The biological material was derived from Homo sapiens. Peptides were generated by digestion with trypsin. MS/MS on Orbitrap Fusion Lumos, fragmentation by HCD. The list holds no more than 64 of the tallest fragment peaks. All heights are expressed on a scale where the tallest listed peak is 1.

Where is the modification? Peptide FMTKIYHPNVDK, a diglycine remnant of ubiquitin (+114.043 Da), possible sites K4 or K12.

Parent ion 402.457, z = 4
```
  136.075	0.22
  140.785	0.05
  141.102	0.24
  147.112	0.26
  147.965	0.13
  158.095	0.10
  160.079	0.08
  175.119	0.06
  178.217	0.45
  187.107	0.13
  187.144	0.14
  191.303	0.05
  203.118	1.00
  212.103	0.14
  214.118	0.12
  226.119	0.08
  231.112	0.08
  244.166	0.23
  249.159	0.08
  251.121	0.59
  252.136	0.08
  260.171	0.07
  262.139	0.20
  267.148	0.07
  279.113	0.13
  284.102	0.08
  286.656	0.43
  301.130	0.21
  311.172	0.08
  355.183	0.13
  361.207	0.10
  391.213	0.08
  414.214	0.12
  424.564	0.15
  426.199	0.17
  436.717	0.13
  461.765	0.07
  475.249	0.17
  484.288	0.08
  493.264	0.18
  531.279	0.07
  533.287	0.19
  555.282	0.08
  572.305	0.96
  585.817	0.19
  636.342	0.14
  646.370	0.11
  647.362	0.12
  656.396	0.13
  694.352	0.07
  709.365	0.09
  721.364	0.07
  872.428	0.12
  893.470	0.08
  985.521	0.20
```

The site is K4, and the peptide is written FMTK(+114.04)IYHPNVDK. y1 at 147.112, y5++ at 286.656 and y5 at 572.305 will fit K4 but will not fit K12.

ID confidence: 0.99
Peak assignments: y1 +K 147.112, y2 +D 262.139, y3 +V 361.207, y4 +N 475.249, y5 +P 572.305, y5++ 286.656, y6 +H 709.365, y6++ 355.183, y7 +Y 872.428, y7++ 436.717, y8 +I 985.521, y8++ 493.264, b2 +FM 279.113, y5-NH3 555.282, y11-H2O++ 721.364, a2 251.121, PN internal 212.103, NV internal 214.118, YH internal 301.130, PNV internal 311.172, IYH internal 414.214, PNVD internal 426.199, immonium Y 136.075